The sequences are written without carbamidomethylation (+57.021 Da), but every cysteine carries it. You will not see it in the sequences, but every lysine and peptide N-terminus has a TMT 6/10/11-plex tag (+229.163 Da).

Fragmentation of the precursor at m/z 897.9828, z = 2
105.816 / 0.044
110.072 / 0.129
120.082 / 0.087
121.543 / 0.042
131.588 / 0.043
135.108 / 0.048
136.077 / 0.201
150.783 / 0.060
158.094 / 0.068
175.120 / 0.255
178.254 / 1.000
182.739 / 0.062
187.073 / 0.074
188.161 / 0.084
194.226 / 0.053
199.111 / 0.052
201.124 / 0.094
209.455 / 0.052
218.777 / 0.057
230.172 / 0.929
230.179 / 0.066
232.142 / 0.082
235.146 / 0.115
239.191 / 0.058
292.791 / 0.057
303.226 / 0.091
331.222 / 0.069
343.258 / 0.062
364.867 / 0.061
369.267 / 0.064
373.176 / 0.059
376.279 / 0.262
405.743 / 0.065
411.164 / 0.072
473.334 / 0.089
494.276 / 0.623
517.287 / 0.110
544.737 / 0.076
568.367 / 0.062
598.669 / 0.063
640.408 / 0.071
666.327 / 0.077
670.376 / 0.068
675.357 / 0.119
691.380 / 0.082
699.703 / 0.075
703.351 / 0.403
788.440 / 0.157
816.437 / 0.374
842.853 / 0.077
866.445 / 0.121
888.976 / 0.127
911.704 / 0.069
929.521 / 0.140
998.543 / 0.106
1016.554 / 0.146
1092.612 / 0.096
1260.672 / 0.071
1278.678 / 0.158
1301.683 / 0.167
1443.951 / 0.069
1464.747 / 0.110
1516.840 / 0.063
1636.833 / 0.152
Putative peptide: TGEGELISLGDYVGR (very strong)
Modifications: only the fixed ones; Molecular formula: C75[13C]4H128N19[15N]O27; Monoisotopic mass: 1793.9362 Da; Precursor mass error: +8.2 ppm; Intensity explained: 58%; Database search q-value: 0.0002; Protein match: Chaperone protein HtpG (htpG, Q24VT7); Position in protein: 395-409; Organism: Desulfitobacterium hafniense; Order not fixed by the main ion series: G2-E3, G4-E5, G10-D11
Explained peaks: 136.077 immonium Y; 158.094 y1-NH3+; 175.120 y1+; 187.073 internal-GE; 201.124 internal-IS; 230.172 tag ion; 232.142 y2+; 303.226 a1+; 331.222 b1+; 373.176 internal-SLGD; 494.276 y4+; 517.287 b3+; 666.327 y6+; 675.357 a5+; 703.351 b5+; 788.440 a6+; 816.437 b6+; 866.445 y8+; 888.976 parent-H2O++; 929.521 b7+; 998.543 b8-H2O+; 1016.554 b8+; 1092.612 y10+; 1260.672 y12-H2O+; 1278.678 y12+; 1301.683 b11+; 1464.747 b12+

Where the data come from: The sample was obtained from Desulfitobacterium hafniense DCB-2. Sample conditions: strain: DCB-2; material: cells; extract: OFF-Gel peptide fraction; fraction: 01. Protein cleavage by trypsin. Fragment spectra were generated by HCD and measured on Orbitrap Fusion Lumos.